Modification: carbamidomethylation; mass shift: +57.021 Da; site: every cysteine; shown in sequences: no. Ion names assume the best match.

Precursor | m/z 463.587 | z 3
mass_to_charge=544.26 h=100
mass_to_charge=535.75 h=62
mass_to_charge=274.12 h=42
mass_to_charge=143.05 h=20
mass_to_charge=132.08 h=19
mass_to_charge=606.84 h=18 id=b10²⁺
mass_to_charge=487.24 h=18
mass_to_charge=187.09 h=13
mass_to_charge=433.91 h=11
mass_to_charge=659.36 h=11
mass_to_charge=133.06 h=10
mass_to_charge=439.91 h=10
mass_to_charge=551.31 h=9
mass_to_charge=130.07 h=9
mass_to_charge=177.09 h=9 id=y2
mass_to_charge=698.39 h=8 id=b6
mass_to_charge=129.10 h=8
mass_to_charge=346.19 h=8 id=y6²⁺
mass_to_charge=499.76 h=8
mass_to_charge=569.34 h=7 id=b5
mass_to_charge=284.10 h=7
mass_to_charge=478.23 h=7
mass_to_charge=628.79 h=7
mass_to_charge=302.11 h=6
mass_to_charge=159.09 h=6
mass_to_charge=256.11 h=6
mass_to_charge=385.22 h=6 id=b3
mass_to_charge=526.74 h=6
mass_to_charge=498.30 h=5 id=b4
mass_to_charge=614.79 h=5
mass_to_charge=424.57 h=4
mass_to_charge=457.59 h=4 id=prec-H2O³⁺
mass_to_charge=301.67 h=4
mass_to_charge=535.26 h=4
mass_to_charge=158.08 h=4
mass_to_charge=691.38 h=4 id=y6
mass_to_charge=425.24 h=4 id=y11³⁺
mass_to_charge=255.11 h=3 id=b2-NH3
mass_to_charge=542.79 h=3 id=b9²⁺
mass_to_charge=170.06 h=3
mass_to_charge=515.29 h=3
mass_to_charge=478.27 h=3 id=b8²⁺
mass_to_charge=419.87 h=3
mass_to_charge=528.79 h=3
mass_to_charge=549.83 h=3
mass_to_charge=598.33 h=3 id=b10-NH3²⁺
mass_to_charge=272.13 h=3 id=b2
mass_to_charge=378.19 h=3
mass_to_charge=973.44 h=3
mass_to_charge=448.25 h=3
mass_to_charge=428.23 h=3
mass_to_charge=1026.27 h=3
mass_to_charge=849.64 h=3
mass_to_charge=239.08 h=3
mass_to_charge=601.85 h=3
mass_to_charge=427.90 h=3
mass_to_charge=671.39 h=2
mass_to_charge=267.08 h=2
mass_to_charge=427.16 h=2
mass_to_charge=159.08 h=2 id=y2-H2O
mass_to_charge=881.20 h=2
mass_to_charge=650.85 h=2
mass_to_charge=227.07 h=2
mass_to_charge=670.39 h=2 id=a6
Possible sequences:
  DRLLAETREKSA [high, 99%]
Elemental formula: C57H101N19O21
Theoretical neutral mass: 1387.7419 Da
Cleavages seen: 9 of 11
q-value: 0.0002
Measured neutral mass: 1387.739 Da
Stretches of unproven order: T7-R8, S11-A12

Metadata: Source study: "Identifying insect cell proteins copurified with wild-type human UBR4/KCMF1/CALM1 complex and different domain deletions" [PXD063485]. Material from Trichoplusia ni was analysed. Sample details: strain: High Five cells; material: purified recombinant human UBR4/KCMF1/CALM1 complex with copurified insect proteins; extract: HisTrap affinity and size-exclusion purification. Protease: Asp-N. Acquisition: HCD on Orbitrap Exploris 480.